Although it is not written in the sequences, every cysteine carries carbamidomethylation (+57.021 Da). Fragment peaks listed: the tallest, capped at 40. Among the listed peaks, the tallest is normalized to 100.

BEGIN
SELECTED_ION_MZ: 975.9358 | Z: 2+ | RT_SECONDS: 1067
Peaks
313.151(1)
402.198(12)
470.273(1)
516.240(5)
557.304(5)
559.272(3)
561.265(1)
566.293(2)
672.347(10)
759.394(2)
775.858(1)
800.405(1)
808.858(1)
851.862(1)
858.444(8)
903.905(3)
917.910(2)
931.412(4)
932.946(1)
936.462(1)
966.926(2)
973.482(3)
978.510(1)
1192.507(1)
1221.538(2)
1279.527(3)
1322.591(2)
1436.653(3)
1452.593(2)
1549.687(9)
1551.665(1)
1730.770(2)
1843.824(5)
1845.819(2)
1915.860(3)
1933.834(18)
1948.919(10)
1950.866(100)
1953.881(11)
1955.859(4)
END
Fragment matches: 313.151 -> internal PSQ, 402.198 -> y4, 516.240 -> y5, 559.272 -> b4, 672.347 -> b5, 759.394 -> b6, 858.444 -> b7, 931.412 -> b16 2+, 966.926 -> precursor-H2O 2+, 973.482 -> b8, 1192.507 -> y11, 1279.527 -> y12, 1549.687 -> b13, 1843.824 -> b16-H2O, 1950.866 -> precursor
Proposed sequence: CREILSVDCSTNNPSQA - 0.99
Chemical formula: C76H127N25O31S2
Mass error: -0.0 ppm
Bonds covered: 8 of 16
From protein: Clusterin (CLU, P10909)
Residues: 305-321
Organism: Homo sapiens

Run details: Sample source (organism): Homo sapiens. Protease: trypsin. Instrument: maXis.